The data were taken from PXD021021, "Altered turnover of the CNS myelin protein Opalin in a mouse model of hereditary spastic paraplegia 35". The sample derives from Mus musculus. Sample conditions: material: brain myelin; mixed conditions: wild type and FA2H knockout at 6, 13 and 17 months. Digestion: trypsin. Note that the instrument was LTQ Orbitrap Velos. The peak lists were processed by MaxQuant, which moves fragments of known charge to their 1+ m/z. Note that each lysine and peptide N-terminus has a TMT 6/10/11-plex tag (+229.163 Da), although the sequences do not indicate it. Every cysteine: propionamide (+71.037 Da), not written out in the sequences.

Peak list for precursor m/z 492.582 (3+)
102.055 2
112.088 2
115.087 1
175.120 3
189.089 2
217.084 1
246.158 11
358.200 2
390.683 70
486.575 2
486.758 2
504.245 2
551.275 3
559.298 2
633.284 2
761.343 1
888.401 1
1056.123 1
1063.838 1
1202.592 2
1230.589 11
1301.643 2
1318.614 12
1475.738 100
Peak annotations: imm E = 102.055, imm R-NH3 = 112.088, y(1) = 175.120, y(2) = 246.158, b(4) 2+ = 358.200, prec-H2O 3+ = 486.575, b(6) 2+ = 486.758, y(4) = 504.245, b(7) 2+ = 551.275, b(3) = 559.298, y(5) = 633.284, y(6) = 761.343, a(8) = 1202.592, b(8) = 1230.589, b(9) = 1301.643, prec = 1475.738
Assignment: EAERQEEEAR
Estimated confidence: 99%
Modifications: only the fixed ones
Formula: C56[13C]4H99N18[15N]O24
Calculated monoisotopic mass: 1474.7215 Da
Share of listed intensity explained: 62%
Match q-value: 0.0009
Source protein: Capping protein-inhibiting regulator of actin dynamics (Cracd, Q5PR69)
Organism: Mus musculus
Neutral mass: 1474.724 Da